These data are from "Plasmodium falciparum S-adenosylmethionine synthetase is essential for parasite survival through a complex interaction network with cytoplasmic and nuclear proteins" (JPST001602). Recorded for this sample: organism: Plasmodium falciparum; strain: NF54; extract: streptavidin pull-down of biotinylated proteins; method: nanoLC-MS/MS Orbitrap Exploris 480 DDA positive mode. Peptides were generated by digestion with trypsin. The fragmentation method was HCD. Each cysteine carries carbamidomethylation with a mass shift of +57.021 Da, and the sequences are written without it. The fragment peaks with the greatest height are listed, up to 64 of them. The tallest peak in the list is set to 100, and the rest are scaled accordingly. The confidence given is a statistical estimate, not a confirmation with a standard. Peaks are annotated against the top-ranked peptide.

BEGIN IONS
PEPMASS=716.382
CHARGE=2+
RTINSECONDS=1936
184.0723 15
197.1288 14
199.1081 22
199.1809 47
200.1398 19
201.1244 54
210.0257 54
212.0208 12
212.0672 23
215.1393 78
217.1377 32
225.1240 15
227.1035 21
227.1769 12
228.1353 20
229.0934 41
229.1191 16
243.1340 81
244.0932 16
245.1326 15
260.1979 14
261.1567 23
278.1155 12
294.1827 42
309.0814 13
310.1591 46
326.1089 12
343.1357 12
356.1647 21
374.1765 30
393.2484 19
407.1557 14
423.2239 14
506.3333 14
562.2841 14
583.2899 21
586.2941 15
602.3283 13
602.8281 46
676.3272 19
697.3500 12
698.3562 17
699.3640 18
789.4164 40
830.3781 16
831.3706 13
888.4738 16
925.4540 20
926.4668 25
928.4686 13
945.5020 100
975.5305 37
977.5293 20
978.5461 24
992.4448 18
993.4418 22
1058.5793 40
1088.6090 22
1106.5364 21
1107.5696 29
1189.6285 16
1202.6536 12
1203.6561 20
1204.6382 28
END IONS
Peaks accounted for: 215.14 = a2+, 225.12 = b2-H2O+, 243.13 = b2+, 261.16 = y2+, 356.16 = b3-H2O+, 374.18 = b3+, 562.28 = y5+, 676.33 = y6+, 789.42 = y7+, 888.47 = y8+, 928.47 = y9-NH3+, 945.50 = y9+, 1058.58 = y10+, 1189.63 = y11+
Top hit: EIMIGVLNSDVNK (high, 99%)
Theoretical neutral mass: 1430.7439 Da | Intensity explained: 31% | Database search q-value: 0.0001 | Observed mass: 1430.749 Da